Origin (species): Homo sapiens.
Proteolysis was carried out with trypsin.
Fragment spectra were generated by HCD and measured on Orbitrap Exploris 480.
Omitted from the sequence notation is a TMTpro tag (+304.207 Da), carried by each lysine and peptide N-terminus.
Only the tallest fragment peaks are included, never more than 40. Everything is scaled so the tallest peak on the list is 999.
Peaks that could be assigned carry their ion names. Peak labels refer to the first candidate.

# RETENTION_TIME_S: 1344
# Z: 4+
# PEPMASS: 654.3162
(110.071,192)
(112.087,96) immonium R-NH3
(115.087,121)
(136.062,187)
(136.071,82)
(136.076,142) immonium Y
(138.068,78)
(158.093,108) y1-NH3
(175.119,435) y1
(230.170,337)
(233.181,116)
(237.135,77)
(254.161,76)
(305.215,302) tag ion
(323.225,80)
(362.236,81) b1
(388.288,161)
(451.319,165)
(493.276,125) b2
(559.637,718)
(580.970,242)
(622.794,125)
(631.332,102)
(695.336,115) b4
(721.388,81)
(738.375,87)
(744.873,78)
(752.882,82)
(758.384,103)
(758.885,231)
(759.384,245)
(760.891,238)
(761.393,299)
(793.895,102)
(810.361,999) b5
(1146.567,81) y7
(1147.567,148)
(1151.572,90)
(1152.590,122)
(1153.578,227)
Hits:
1. GMSDDPRYNQM[+15.9949]KGM[+15.9949]GMR | 50%
2. GMSDDPRYNQMKGM[+15.9949]GM[+15.9949]R | 20%
3. GMSDDPRYNQM[+15.9949]KGMGM[+15.9949]R | 15%
Species: Homo sapiens; Precursor neutral mass: 2613.236 Da